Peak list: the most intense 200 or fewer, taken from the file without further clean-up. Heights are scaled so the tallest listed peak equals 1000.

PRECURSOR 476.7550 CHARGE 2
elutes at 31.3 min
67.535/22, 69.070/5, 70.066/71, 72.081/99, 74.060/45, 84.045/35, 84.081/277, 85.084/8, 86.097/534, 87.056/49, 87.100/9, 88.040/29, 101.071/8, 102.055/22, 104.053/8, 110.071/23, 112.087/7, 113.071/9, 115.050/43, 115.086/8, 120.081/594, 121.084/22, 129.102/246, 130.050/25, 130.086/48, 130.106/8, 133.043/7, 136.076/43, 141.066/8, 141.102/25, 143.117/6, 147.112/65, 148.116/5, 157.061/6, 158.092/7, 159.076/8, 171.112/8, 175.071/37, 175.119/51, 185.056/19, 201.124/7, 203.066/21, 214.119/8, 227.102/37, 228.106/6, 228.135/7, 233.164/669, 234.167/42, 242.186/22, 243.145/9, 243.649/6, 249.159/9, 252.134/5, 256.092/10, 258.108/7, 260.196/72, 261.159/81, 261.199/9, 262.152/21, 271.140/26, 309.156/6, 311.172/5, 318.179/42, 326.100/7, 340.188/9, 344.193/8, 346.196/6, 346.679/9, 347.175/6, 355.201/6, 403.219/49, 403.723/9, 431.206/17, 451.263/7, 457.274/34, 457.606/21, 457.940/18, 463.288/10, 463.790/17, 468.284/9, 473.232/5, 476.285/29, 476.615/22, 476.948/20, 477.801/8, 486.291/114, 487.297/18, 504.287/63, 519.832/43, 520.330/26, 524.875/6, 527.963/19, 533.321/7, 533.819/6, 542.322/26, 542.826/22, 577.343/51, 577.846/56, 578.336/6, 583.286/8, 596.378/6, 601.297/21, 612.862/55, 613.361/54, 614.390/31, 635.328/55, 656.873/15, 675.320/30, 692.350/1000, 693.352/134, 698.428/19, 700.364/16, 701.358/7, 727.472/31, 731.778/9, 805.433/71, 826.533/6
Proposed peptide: FIGMK(+114.04)SR (prob. 0.99)
Modified residues: a diglycine remnant of ubiquitin on K5
Elemental formula: C41H69N13O11S
Calculated monoisotopic mass: 951.4960 Da
Error: -0.6 ppm
Explained intensity: 59%
Order taken from the database: none
Peak assignments:
immonium L/I	86.097
immonium L/I 13C	87.100
immonium M	104.053
immonium R-NH3	112.087
immonium F	120.081
immonium F 13C	121.084
int IG-CO	143.117
y1-NH3	158.092
int IG	171.112
y1	175.119
a2	233.164
a2 13C	234.167
b2-H2O	243.145
b2	261.159
y2	262.152
b3	318.179
y5++	346.679
y6++	403.219
y6++ 13C	403.723
b4-H2O	431.206
y3	504.287
y4	635.328
y5-NH3	675.320
y5	692.350
y5 13C	693.352
y6	805.433

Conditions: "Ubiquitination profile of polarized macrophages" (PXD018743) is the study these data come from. The sample is from Mus musculus. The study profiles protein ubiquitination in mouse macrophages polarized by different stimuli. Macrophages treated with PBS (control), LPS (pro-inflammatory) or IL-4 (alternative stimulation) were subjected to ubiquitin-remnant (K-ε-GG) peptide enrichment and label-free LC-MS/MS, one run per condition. The sample: material: macrophages; treatment: lipopolysaccharide; extract: K-ε-GG ubiquitin remnant peptide enrichment. Protease used: trypsin. How were the spectra acquired? On Q Exactive, using HCD.